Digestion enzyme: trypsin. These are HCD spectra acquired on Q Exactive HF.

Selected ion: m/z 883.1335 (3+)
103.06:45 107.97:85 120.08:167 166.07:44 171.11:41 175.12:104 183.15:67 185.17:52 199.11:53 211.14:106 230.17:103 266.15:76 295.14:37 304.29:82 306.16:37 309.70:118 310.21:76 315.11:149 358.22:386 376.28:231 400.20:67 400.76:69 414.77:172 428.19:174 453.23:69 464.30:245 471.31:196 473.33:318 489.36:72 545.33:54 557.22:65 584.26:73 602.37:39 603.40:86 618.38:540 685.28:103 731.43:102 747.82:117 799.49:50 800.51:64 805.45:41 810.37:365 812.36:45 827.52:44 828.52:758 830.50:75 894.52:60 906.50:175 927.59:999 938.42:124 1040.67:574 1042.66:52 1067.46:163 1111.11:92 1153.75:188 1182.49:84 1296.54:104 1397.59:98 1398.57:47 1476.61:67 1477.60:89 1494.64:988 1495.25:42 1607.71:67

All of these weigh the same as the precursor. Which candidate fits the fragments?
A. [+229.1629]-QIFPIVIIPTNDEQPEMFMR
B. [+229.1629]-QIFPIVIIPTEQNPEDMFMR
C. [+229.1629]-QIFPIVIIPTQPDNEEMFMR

A, [+229.1629]-QIFPIVIIPTNDEQPEMFMR. For the b and y ions, the match counts are 19 for A, 16 for B and 16 for C.

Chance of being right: 99%
Identified fragments: 120.08 imm. F; 171.11 PT-CO internal; 175.12 y1+; 183.15 PI-CO internal; 199.11 PT internal; 211.14 PI internal; 230.17 cleaved tag; 306.16 y2+; 453.23 y3+; 471.31 b2+; 557.22 PTNDE internal; 584.26 y4+; 618.38 b3+; 685.28 PTNDEQ internal; 747.82 y12++; 810.37 y6+; 828.52 b5+; 927.59 b6+; 938.42 y7+; 1040.67 b7+; 1067.46 y8+; 1153.75 b8+; 1182.49 y9+; 1296.54 y10+; 1397.59 y11+; 1477.60 y12-NH3+; 1494.64 y12+; 1607.71 y13+